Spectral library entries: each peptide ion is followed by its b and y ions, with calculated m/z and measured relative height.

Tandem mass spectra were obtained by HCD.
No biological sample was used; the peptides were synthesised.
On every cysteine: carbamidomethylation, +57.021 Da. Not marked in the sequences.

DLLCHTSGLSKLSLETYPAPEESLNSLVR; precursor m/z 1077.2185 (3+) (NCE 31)
175.119 17 y1
229.118 10 b2
342.202 7 b3
572.304 21 y10 2+
588.346 7 y5
639.292 9 b5
656.349 8 y12 2+
740.340 13 b6
788.462 10 y7
827.372 7 b7
884.393 8 b8
917.505 12 y8
997.477 15 b9
1046.548 12 y9
1084.509 10 b10
1092.554 8 b20 2+
1143.600 47 y10
1214.638 11 y11
1311.690 100 y12
1474.754 10 y13
1575.801 8 y14

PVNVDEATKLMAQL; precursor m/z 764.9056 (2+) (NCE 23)
132.102 2 y1
197.128 53 b2
260.160 58 y2
311.171 66 b3
331.198 42 y3
410.240 53 b4
462.238 15 y4
477.748 1 b9 2+
525.267 36 b5
534.290 11 b10 2+
575.322 13 y5
599.810 8 b11 2+
635.329 13 b12 2+
654.309 25 b6
666.845 4 y12 2+
699.358 100 b13 2+
703.417 18 y6
716.379 2 y13 2+
725.346 29 b7
804.465 25 y7
826.394 24 b8
875.502 27 y8
954.489 14 b9
1004.544 28 y9
1067.573 26 b10
1119.571 71 y10
1198.614 47 b11
1218.640 21 y11
1269.651 50 b12
1332.683 57 y12
1431.751 5 y13

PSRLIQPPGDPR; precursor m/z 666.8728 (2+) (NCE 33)
175.119 7 y1
185.092 1 b2
272.172 100 y2
341.193 1 b3
383.696 1 y7 2+
454.277 1 b4
567.361 1 b5
638.326 1 y6
695.420 3 b6
766.384 1 y7
879.468 1 y8
946.547 1 b9
992.552 1 y9
1061.574 60 b10

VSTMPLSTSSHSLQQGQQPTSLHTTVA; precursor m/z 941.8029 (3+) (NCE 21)
187.108 3 b2
189.123 2 y2
288.155 11 b3
419.196 10 b4
463.751 2 y9 2+
516.249 1 b5
527.780 1 y10 2+
528.278 2 y5
591.809 1 y11 2+
620.320 1 y12 2+
629.333 1 b6
684.349 4 y13 2+
728.394 2 y7
728.859 1 b14 2+
748.379 4 y14 2+
792.888 5 b15 2+
821.399 2 b16 2+
885.428 7 b17 2+
926.494 23 y9
949.457 28 b18 2+
960.482 3 y18 2+
1003.998 4 y19 2+
1048.507 1 b20 2+
1054.522 8 y20 2+
1054.553 8 y10
1098.038 8 y21 2+
1154.580 4 y22 2+
1203.106 100 y23 2+
1239.633 4 y12
1268.627 7 y24 2+
1318.143 2 b25 2+
1319.151 9 y25 2+
1328.651 2 b13
1362.667 4 y26 2+
1456.710 1 b14

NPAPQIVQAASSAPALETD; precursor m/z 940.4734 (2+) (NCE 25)
134.045 7 y1
212.103 9 b2
235.092 16 y2
283.140 4 b3
364.135 7 y3
477.219 7 y4
508.251 4 b5
548.256 1 y5
621.336 8 b6
645.309 100 y6
716.346 12 y7
720.404 12 b7
803.378 3 y8
848.462 9 b8
890.410 6 y9
919.500 12 b9
961.447 3 y10
990.537 14 b10
1077.569 8 b11
1160.543 3 y12
1164.601 7 b12
1235.638 40 b13
1403.728 5 b15
1516.812 4 b16

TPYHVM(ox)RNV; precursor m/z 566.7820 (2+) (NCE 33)
199.108 46 b2
362.171 17 b3
386.200 77 y6 2+
451.221 13 b7 2+
467.732 32 y7 2+
499.230 24 b4
508.243 16 b8 2+
516.258 100 y8 2+
634.334 79 y5
771.393 75 y6
934.456 50 y7

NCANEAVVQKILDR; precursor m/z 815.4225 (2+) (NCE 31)
175.119 42 y1
275.081 100 b2
290.146 17 y2
346.118 52 b3
403.230 41 y3
460.161 16 b4
485.806 1 y8 2+
516.314 34 y4
521.324 5 y9 2+
585.846 4 y10 2+
589.203 28 b5
642.867 12 y11 2+
644.409 27 y5
660.241 14 b6
678.386 24 y12 2+
758.401 22 y13 2+
759.309 8 b7
772.468 48 y6
858.377 5 b8
871.536 87 y7
970.604 55 y8
1041.641 70 y9
1114.531 1 b10
1170.684 36 y10
1227.615 6 b11
1284.727 55 y11
1340.699 4 b12
1355.764 46 y12
1455.726 5 b13

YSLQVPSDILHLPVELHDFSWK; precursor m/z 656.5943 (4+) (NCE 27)
147.113 2 y1
251.103 21 b2
333.192 1 y2
364.187 2 b3
410.193 2 y6 2+
420.224 1 y3
466.735 5 y7 2+
492.245 10 b4
503.261 3 y12 3+
540.956 1 y13 3+
567.293 4 y4
578.651 2 y14 3+
591.314 8 b5
627.330 1 b11 2+
629.317 12 y10 2+
646.004 3 y16 3+
678.355 100 y17 3+
682.320 3 y5
685.859 5 y11 2+
686.362 4 b18 3+
711.377 43 y18 3+
754.064 3 y19 3+
754.388 12 y12 2+
791.758 4 y20 3+
810.930 3 y13 2+
819.378 3 y6
820.769 1 y21 3+
846.454 1 b15 2+
867.472 1 y14 2+
890.425 1 b8
924.986 2 y15 2+
932.462 1 y7
968.502 4 y16 2+
1017.028 48 y17 2+
1061.505 1 y8
1066.562 7 y18 2+
1130.592 1 y19 2+
1257.626 7 y10
1370.710 1 y11

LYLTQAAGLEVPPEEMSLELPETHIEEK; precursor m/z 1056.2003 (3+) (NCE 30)
147.113 3 y1
276.155 1 y2
277.155 24 b2
390.239 5 b3
405.198 5 y3
491.286 3 b4
491.746 4 y8 2+
518.282 5 y4
619.345 1 b5
655.341 7 y5
669.351 1 y11 2+
690.382 5 b6
756.389 8 y6
761.419 1 b7
818.441 4 b8
955.956 4 y16 2+
982.484 41 y8
1004.483 100 y17 2+
1054.017 3 y18 2+
1060.567 5 b10
1095.568 13 y9
1159.636 5 b11
1224.611 9 y10
1337.695 3 y11
1424.727 7 y12
1555.767 3 y13
1910.905 1 y16

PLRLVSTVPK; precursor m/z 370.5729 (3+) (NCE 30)
147.113 28 y1
184.126 6 b3 2+
211.144 5 b2
240.668 8 b4 2+
244.166 100 y2
266.160 3 y5 2+
290.202 8 b5 2+
333.719 7 b6 2+
343.234 8 y3
367.245 11 b3
384.242 5 b7 2+
444.282 3 y4
450.287 5 y8 2+
480.329 9 b4
506.829 16 y9 2+
531.314 12 y5
579.398 8 b5
666.430 9 b6
767.477 30 b7
866.546 6 b8

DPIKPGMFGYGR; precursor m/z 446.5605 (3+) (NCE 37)
175.119 33 y1
213.087 12 b2
232.140 18 y2
326.171 7 b3
395.204 24 y3
442.708 8 y8 2+
452.225 100 y4
506.755 5 y9 2+
582.281 5 b11 2+
599.294 50 y5
608.340 4 b6
730.334 5 y6
739.381 4 b7
787.356 16 y7
884.408 44 y8

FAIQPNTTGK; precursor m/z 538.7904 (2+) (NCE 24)
147.113 2 y1
204.134 2 y2
219.113 35 b2
305.182 3 y3
309.166 1 y6 2+
332.197 15 b3
373.196 3 y7 2+
406.230 2 y4
429.738 22 y8 2+
460.255 16 b4
465.256 3 y9 2+
520.273 2 y5
557.308 1 b5
617.325 100 y6
671.351 1 b6
745.384 28 y7
772.399 1 b7
858.468 31 y8
873.446 1 b8
929.505 9 y9